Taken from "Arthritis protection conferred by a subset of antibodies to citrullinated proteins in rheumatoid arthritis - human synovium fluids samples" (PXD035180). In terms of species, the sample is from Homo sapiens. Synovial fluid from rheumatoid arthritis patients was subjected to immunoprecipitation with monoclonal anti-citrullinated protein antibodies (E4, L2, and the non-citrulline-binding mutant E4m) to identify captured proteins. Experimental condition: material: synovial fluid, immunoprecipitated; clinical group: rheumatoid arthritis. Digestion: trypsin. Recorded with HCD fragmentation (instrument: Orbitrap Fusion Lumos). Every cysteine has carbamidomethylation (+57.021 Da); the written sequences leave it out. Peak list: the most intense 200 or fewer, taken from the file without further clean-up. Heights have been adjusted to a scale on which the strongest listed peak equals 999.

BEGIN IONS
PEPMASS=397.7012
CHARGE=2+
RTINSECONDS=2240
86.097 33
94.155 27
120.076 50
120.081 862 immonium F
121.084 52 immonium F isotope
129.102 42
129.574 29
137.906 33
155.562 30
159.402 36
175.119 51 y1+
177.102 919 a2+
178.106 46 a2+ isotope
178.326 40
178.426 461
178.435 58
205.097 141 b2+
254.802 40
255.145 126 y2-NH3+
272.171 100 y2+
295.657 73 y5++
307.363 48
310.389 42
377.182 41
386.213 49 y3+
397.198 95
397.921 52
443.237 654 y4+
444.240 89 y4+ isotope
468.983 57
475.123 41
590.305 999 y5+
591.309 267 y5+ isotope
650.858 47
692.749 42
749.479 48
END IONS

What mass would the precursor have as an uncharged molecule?
In daltons, 793.388, from (m/z − 1.00728) × 2.

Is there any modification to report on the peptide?
No.

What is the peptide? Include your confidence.
GFFGNPR [almost certain, 99%]

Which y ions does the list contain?
y1, y2, y3, y4 and y5.

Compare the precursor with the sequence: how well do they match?
Calculated m/z: 397.7008; error: +0.9 ppm.

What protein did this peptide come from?
Immunoglobulin heavy constant mu (IGHM, P01871), residues 122 to 128 (other genes whose proteins hold it: 1).